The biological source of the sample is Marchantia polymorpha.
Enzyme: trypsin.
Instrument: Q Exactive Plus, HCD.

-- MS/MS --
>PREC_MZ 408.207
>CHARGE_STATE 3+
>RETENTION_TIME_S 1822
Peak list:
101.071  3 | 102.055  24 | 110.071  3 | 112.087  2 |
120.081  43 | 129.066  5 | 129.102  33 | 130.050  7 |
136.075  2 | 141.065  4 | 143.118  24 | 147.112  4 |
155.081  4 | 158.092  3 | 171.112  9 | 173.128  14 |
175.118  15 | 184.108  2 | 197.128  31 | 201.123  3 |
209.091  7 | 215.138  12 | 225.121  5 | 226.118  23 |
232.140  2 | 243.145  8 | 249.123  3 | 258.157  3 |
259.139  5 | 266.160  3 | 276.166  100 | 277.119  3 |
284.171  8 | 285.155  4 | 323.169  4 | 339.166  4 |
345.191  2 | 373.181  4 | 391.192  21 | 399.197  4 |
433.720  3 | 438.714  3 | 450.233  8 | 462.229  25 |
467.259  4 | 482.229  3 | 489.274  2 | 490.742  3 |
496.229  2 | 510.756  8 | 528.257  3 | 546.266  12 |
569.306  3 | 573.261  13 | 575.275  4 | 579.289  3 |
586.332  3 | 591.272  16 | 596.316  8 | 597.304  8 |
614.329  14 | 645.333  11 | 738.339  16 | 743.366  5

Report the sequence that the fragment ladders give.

The precursor m/z of 408.207 at charge 3+ translates to a neutral mass of 1221.599 Da.

y ions in order from the C-terminus, measured from water plus a proton (19.018):
y1 175.118: +156.100 = R
y2 276.166: +101.048 = T
y3 391.192: +115.026 = D
y4 462.229: +71.037 = A
y5 591.272: +129.043 = E
y6 738.339: +147.067 = F
From the last y ion up to MH+: 484.27 = an unassigned stretch

Reading, N- to C-terminus: {484.27}FEADTR (unresolved stretches are given as masses).

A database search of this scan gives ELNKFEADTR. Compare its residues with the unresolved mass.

Gap 484.27 -> ELNK (484.265)
The peptide's calculated mass is 1221.599 Da.

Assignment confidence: confident
Annotated peaks:
102.055,a1
112.087,immonium R-NH3
120.081,immonium F
158.092,y1-NH3
175.118,y1
215.138,a2
225.121,b2-H2O
243.145,internal-NK
249.123,internal-FE-CO
258.157,y2-H2O
259.139,y2-NH3
276.166,y2
277.119,internal-FE
339.166,b3-H2O
373.181,y3-H2O
391.192,y3
433.720,y7^2
462.229,y4
467.259,b4-H2O
482.229,y8-NH3^2
490.742,y8^2
573.261,y5-H2O
591.272,y5
614.329,b5-H2O
738.339,y6
743.366,b6-H2O